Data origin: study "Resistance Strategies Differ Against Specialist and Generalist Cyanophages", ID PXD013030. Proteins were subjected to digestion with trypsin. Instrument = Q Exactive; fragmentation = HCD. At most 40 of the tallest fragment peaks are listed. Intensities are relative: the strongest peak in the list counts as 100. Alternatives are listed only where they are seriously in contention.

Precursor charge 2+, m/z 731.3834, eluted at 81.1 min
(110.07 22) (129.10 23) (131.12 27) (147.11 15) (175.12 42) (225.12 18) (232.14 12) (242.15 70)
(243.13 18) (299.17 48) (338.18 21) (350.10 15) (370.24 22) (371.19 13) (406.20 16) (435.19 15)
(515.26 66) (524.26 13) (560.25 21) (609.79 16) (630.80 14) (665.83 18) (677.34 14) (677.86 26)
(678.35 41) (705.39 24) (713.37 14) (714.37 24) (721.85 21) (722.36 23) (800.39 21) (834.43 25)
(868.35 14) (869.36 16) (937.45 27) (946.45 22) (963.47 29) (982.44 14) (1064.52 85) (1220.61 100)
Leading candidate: IQGVTEETTTGVAR (confidence 99%)
Modified residues: none
Calculated mass: 1460.7471 Da
Error: +3.5 ppm
Backbone bonds with an ion: 7 of 13
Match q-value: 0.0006
Specificity: one end was not made by the enzyme
Residues the ladder does not order: I1-Q2, T8-A13
Annotation: y12 (1220.61), y10 (1064.52), b2 (242.15), b3 (299.17), y1 (175.12), y9 (963.47), y8 (834.43), y7 (705.39), y9-NH3 (946.45), b2-NH3 (225.12), y13-H2O++ (665.83)